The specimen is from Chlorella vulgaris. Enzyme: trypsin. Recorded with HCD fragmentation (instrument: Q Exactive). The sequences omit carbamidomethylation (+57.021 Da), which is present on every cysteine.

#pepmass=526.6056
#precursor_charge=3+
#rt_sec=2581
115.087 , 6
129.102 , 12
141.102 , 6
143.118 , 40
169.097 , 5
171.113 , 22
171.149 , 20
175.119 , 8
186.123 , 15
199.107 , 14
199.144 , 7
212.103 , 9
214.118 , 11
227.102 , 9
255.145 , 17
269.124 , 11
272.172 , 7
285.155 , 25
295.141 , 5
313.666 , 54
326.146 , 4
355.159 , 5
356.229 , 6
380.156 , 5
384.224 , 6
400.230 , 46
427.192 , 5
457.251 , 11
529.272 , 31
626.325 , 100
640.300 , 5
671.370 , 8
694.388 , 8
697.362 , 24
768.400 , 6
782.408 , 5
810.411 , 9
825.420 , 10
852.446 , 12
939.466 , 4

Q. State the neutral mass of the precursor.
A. Result 1576.795 Da; calc: (m/z − 1.00728) × 3.

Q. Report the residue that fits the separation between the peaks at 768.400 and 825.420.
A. The spacing of 57.020 matches glycine (G), whose residue mass is 57.021.

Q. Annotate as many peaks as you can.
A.
141.102 int AP-CO
143.118 a2
169.097 int AP
171.113 b2
175.119 y1
186.123 int VN-CO
199.107 int PE-CO
212.103 int PN
214.118 int VN
227.102 int PE
255.145 y2-NH3
269.124 int GPN
272.172 y2
285.155 b3
313.666 y6^2
326.146 int GPNG
355.159 int APEG
356.229 a4
384.224 b4
400.230 y4
529.272 y5
626.325 y6
697.362 y7
768.400 y8
810.411 b9
825.420 y9
939.466 y10

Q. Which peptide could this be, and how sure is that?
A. AVNVTGPNGAAPEGAPR
ID confidence: 99%
Other possibilities: none

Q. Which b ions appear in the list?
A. b2, b3, b4 and b9.

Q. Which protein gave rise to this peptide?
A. CSD domain-containing protein (D9Q98_000111, A0A9D4TXJ4), residues 65 to 81.

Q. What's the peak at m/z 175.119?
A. The signal at m/z 175.119 corresponds to y1, namely the last residue (R), charge 1+.

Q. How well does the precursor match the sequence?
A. That is an error of -0.5 ppm, since the calculated m/z is 526.6059.